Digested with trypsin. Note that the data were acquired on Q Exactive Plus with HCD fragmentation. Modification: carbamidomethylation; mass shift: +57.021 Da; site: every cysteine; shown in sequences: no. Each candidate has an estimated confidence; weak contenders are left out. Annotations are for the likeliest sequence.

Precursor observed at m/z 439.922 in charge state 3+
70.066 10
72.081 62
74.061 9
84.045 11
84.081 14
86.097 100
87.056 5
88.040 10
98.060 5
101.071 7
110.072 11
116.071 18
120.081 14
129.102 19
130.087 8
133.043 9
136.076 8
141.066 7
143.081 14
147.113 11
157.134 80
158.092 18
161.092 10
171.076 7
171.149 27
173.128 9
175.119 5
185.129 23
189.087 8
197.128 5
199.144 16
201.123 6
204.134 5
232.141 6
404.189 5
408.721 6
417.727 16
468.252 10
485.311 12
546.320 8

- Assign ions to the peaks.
  m/z 147.113: y1
m/z 74.061: y1²⁺
m/z 204.134: y2
m/z 485.311: y5
m/z 417.727: y8²⁺
m/z 468.252: y9²⁺
m/z 185.129: b2
m/z 129.102: y1-H2O
m/z 130.087: y1-NH3
m/z 408.721: y8-H2O²⁺
m/z 157.134: a2
m/z 171.149: VV-CO internal
m/z 173.128: VT-CO internal
m/z 199.144: VV internal
m/z 201.123: VT internal
m/z 70.066: imm P
m/z 72.081: imm V
m/z 84.081: imm K-NH3
m/z 86.097: imm L/I
m/z 88.040: imm D
m/z 110.072: imm H

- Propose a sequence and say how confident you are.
  AIVVTPDHPLAGK
Conf.: 99%